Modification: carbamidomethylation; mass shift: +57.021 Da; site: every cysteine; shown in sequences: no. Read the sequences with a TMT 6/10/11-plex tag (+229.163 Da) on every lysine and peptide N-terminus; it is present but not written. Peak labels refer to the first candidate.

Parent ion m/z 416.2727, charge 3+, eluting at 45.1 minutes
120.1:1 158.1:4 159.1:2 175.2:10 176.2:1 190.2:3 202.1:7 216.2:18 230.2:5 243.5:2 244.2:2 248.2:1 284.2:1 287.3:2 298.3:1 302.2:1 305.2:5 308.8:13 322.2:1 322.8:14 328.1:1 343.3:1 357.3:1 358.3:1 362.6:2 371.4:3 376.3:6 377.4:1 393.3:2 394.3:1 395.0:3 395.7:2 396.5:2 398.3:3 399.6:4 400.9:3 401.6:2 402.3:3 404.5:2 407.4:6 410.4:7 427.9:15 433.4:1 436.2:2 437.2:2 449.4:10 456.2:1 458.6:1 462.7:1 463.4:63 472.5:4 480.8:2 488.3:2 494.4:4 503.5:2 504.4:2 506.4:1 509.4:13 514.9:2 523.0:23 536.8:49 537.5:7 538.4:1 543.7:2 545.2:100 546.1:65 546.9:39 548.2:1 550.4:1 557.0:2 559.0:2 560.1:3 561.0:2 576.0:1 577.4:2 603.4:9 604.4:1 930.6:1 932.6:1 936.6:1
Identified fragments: {"158.1": "y1-NH3+", "175.2": "y1+", "305.2": "y2-NH3+", "322.8": "b2++", "371.4": "b3++", "410.4": "precursor-H2O+++", "427.9": "b4++", "463.4": "b5++", "480.8": "y6++", "536.8": "b6++", "603.4": "y5+", "604.4": "y5+ isotope"}
Peptide: GKPLAFR - very strong
Mods: only the fixed ones; Theoretical neutral mass: 1245.7963 Da; Cleavages seen: 6 of 6; Protein match: Methylmalonic aciduria type A protein, mitochondrial (MMAA, Q8IVH4); Protein positions: 139-145; Precursor neutral mass: 1245.796 Da; Order not shown by the fragments: none

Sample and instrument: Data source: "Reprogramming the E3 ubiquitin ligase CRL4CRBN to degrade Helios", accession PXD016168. Sample species: Homo sapiens. The sample: run type: fraction series; strain: Jurkat; material: cells; health: T-cell acute lymphoblastic leukemia cell line; time: 4 hours; tmt channels: vehicle (DMSO) x3, ALV1 1 µM, ALV2 1 µM; fraction: 8. Digestion of the proteins employed trypsin. The peptide ions were fragmented by CID; the mass spectrometer was Orbitrap Fusion Lumos. MS2 resolution: low (0.5 m/z tolerance).